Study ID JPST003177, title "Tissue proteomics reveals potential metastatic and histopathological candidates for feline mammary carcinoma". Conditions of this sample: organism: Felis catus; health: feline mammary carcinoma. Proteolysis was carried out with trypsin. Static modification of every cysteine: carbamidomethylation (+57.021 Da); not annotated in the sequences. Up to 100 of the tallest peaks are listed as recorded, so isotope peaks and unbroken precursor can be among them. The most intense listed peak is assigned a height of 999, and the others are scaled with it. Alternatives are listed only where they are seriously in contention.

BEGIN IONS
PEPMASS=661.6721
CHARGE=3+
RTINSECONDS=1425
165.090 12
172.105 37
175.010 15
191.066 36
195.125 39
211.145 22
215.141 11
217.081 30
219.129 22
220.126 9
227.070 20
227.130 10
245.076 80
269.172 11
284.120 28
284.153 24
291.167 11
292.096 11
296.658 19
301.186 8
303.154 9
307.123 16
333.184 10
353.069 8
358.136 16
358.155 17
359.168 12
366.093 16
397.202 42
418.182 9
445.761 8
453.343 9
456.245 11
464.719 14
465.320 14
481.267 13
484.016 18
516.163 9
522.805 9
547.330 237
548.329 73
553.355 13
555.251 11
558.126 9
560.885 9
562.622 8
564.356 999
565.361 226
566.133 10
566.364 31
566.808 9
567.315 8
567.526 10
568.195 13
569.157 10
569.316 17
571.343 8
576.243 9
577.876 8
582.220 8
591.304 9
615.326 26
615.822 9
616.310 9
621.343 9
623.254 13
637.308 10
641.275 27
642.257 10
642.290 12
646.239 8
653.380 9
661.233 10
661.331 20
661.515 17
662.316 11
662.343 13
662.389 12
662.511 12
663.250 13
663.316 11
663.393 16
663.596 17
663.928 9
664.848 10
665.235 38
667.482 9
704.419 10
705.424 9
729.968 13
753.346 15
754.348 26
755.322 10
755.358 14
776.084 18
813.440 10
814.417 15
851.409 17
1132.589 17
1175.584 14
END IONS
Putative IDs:
#1 DELPADLPPLAVDFVEDK 0.90
Matched intensity: 11%
Bonds covered: 7 of 17
Precursor neutral mass: 1981.994 Da
Residues whose order the peaks leave open: D1-E2, P4-D6, P9-A11, V12-D13, F14-K18
Explained peaks: 245.076 (b2), 217.081 (a2), 641.275 (b6), 754.348 (b7), 615.326 (y11 2+), 227.070 (b2-H2O), 358.155 (b3), 851.409 (b8), 1132.589 (b11), 755.358 (b7 isotope), 623.254 (b6-H2O), 637.308 (y5), 813.440 (y15 2+), 566.808 (y10 2+), 615.822 (y11 2+ isotope), 567.315 (y10 2+ isotope)